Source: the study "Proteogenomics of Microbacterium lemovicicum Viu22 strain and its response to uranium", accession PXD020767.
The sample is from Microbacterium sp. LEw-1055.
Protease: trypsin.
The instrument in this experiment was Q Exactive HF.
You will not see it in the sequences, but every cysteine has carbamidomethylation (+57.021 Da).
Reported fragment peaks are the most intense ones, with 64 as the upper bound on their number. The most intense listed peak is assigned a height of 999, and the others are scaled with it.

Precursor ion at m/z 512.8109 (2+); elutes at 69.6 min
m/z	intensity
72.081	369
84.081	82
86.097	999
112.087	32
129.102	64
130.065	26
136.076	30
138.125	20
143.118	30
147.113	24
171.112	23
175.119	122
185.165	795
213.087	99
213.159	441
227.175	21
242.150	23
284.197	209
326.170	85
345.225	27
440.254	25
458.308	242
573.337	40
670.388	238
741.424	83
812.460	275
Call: LVAAPDILGR, probability 99%
Elemental formula: C46H81N13O13
Monoisotopic mass: 1023.6077 Da
Share of listed intensity explained: 94%
Bond coverage: 7 of 9
Residues whose order the peaks leave open: L1-V2, L8-G9
Peak labels:
imm V	72.081
imm L/I	86.097
imm R-NH3	112.087
int(VA-CO)	143.118
int(VA)	171.112
y(1)	175.119
a(2)	185.165
int(PD)	213.087
b(2)	213.159
int(IL)	227.175
int(VAA)	242.150
b(3)	284.197
int(PDI)	326.170
y(3)	345.225
y(4)	458.308
y(5)	573.337
y(6)	670.388
y(7)	741.424
y(8)	812.460